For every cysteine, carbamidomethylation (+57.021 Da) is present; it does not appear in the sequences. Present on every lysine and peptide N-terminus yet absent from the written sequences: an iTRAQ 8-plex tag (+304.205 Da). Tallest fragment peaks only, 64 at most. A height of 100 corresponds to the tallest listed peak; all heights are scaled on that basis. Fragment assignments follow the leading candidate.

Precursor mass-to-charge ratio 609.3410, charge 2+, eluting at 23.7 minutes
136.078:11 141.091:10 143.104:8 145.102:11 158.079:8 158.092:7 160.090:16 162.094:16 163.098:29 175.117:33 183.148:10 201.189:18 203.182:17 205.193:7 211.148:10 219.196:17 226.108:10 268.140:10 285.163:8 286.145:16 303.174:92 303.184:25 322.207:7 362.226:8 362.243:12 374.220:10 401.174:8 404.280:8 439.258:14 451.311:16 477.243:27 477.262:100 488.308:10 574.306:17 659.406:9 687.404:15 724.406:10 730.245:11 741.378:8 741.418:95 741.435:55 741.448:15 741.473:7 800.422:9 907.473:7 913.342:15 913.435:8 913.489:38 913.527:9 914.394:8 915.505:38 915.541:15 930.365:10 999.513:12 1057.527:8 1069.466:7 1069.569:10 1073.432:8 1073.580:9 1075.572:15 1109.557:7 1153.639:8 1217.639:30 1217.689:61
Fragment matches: 175.117 = y1 +R, 303.174 = y2 +Q, 741.418 = y6, 362.226 = b1 +G, 477.262 = b2 +D, 574.306 = b3 +P, 687.404 = b4 +L, 915.505 = b6 +LD, 158.092 = y1-NH3, 285.163 = y2-H2O, 286.145 = y2-NH3, 401.174 = y3-NH3, 724.406 = y6-NH3
Hits:
* GDPLLDQR, 98%
PTMs: only the fixed ones
Chemical formula: C45[13C]7H88N15[15N]O17
Calculated monoisotopic mass: 1216.6719 Da
Error: -3.6 ppm
Backbone bonds with an ion: 6 of 7
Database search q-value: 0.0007
Taxon: Felis catus
Residues whose order the peaks leave open: L5-D6

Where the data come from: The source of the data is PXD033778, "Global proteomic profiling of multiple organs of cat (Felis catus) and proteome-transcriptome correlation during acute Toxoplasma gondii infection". The sample comes from Felis catus. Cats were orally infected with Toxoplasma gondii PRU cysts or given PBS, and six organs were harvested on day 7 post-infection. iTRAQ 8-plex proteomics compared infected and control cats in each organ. Sample conditions: time: 7 days post-infection. Digestion of the proteins employed trypsin. What were the spectra measured on? TripleTOF 5600.